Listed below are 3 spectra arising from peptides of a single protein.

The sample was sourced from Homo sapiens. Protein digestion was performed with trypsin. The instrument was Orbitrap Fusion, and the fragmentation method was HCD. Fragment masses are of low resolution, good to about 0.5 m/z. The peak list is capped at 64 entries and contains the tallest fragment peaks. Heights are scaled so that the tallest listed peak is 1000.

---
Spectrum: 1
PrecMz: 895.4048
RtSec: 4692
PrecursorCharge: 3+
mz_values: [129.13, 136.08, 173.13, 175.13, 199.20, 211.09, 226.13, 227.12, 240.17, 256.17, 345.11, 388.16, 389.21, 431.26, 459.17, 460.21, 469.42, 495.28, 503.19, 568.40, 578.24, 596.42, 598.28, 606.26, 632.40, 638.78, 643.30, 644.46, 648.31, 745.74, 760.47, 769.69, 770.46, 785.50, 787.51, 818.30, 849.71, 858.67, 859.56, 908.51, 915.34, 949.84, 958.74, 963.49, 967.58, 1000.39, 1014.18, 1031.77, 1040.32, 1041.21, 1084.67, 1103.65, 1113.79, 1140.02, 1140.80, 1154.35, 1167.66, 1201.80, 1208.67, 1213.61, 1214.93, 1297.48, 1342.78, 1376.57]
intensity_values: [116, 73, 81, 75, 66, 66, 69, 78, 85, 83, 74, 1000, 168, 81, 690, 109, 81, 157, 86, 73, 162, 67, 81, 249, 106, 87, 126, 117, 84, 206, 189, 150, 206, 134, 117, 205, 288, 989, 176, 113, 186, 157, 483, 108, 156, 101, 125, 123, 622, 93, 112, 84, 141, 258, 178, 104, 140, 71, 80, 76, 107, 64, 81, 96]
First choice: (-17.03)-QEM(+15.99)AFYSLPEFEEWKSSTPNHK
Estimated probability: 99%
Peaks accounted for: [(388.16, "b3"), (858.67, "y14 2+"), (459.17, "b4"), (1040.32, "y17 2+"), (958.74, "y16 2+"), (606.26, "b5"), (745.74, "y12 2+"), (770.46, "y7"), (915.34, "y15 2+"), (389.21, "b3 isotope"), (578.24, "a5 or y5-H2O"), (495.28, "y4"), (1113.79, "y18 2+"), (129.13, "y1-H2O"), (1084.67, "y9"), (460.21, "b4 isotope"), (1342.78, "y11 or b11"), (1213.61, "y10"), (136.08, "Y immonium"), (596.42, "y5")]

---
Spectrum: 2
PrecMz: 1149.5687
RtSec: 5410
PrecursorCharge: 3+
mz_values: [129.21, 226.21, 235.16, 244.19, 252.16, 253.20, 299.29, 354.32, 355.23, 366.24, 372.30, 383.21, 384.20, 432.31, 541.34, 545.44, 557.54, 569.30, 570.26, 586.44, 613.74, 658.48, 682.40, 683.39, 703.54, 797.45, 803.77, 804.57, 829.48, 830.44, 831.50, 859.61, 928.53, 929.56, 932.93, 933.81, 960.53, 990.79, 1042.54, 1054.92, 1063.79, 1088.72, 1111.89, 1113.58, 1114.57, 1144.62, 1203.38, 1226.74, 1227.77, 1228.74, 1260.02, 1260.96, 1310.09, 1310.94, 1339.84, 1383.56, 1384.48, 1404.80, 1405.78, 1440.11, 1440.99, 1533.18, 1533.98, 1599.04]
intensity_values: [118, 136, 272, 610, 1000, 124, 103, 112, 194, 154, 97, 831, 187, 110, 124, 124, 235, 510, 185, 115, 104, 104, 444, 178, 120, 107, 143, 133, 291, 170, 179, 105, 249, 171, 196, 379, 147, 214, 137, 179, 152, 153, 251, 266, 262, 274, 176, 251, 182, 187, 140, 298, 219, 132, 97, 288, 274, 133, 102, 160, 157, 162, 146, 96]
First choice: NHMWIFVNALIENPTFDSQTKENMTLQPK
Estimated probability: 99%
Peaks accounted for: [(252.16, "b2"), (383.21, "b3"), (244.19, "y2"), (569.30, "b4"), (682.40, "b5"), (829.48, "b6"), (1383.56, "y24 2+"), (235.16, "b2-NH3"), (1113.58, "b9"), (1226.74, "b10"), (1111.89, "y28 3+"), (928.53, "b7"), (557.54, "b9 2+"), (1310.09, "y23 2+"), (932.93, "y16 2+"), (355.23, "a3 or y3-NH3"), (384.20, "b3 isotope"), (570.26, "b4 isotope"), (1227.77, "b10 isotope"), (831.50, "y7"), (1054.92, "y18 2+"), (683.39, "b5 isotope"), (1203.38, "y21 2+"), (929.56, "b7 isotope"), (830.44, "b6 isotope"), (1533.18, "y26 2+"), (1440.11, "y25 2+"), (1088.72, "y9"), (960.53, "y8"), (1042.54, "b8"), (226.21, "y2-H2O"), (1404.80, "y12"), (541.34, "a4"), (129.21, "y1-H2O"), (586.44, "y5"), (354.32, "y3-H2O"), (1405.78, "y12 isotope"), (372.30, "y3"), (1339.84, "b11")]

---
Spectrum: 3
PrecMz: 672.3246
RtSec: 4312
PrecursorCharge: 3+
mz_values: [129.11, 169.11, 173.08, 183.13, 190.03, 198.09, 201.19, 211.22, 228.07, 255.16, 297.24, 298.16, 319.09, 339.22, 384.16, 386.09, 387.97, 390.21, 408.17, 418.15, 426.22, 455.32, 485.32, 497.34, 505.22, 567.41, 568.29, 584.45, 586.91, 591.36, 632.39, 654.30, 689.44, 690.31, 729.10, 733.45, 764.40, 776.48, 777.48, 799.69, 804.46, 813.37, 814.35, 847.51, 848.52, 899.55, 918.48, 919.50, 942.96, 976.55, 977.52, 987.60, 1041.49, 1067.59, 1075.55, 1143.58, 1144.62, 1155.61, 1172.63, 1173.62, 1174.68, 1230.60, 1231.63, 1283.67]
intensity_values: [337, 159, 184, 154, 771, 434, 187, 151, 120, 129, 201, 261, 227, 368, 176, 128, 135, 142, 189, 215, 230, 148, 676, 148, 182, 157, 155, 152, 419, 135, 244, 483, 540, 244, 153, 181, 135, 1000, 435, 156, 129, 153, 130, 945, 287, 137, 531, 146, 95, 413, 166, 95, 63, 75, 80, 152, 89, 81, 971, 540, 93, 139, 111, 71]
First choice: (+42.01)-M(+15.99)EVSPLQPVNENMQVNK
Estimated probability: 99%
Peaks accounted for: [(1172.63, "y10"), (190.03, "b1"), (1173.62, "y10 isotope"), (586.91, "y10 2+"), (976.55, "y8"), (129.11, "y1-H2O"), (319.09, "b2"), (418.15, "b3"), (505.22, "b4"), (733.45, "y6"), (977.52, "y8 isotope"), (799.69, "y14 2+"), (390.21, "a3"), (764.40, "b13 2+"), (1075.55, "y9"), (1283.67, "y11-NH3")]

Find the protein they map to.
DNA topoisomerase 2-alpha (TOP2A, P11388).